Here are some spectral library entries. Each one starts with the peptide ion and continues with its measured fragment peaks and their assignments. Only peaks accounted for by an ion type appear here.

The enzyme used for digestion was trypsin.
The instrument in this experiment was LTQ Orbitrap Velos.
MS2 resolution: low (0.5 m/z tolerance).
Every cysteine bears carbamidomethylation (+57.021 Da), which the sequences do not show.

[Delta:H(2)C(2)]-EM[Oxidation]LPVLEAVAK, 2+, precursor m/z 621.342
275.07 4 a(2)
285.05 3 b(2)-18
303.10 16 b(2)
398.18 4 b(3)-18
413.86 22 y(8)^2
416.18 25 b(3)
417.14 3 b(3) M+1
470.37 2 y(9)^2
517.32 4 y(5)
518.36 2 y(5) M+1
594.39 3 b(5)-18
595.35 1 b(5)-18 M+1
630.41 6 y(6)
631.40 2 y(6) M+1
729.45 2 y(7)
730.53 1 y(7) M+1
826.50 100 y(8)
827.47 28 y(8) M+1
939.55 7 y(9)
940.53 2 y(9) M+1
Confidence: 0.90